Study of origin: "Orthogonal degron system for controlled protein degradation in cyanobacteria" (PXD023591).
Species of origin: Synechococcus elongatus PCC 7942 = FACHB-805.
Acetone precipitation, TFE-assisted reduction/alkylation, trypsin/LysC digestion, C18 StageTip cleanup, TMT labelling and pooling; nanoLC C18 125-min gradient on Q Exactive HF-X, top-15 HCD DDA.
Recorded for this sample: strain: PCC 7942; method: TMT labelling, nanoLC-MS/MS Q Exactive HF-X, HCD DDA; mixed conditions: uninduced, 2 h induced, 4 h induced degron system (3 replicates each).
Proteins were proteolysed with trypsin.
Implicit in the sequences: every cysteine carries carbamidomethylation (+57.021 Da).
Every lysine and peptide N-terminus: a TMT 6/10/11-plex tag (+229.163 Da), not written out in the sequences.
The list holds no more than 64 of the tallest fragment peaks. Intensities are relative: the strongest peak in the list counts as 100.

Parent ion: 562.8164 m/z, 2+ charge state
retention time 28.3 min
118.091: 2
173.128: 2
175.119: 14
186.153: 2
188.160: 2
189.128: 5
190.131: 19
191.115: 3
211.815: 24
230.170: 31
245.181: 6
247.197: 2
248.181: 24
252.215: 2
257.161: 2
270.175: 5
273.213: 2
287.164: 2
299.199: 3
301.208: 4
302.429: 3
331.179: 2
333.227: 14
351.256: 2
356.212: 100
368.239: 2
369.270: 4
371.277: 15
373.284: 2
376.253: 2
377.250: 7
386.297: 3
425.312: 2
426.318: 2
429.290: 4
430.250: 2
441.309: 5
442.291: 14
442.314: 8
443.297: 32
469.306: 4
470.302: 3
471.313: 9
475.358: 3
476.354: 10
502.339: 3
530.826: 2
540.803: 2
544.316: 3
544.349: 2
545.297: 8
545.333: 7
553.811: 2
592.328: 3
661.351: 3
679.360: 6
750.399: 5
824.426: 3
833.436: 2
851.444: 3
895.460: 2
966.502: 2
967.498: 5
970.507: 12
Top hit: ASGFSATVR
Estimated confidence: 0.90
Mods: only the fixed ones
Elemental formula: C46[13C]4H82N13[15N]O15
Calculated mass: 1123.6189 Da
Intensity explained: 17%
Cleavages seen: 6 of 8
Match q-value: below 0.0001
Protein match: Biotin carboxylase (Synpcc7942_1451, Q31N88)
Peak identities:
175.119,y(1)
230.170,whole tag
257.161,y(2)-17
273.213,a(1)
301.208,b(1)
553.811,prec-18^2
592.328,b(4)
661.351,b(5)-18
679.360,b(5)
750.399,b(6)
824.426,y(8)
833.436,b(7)-18
851.444,b(7)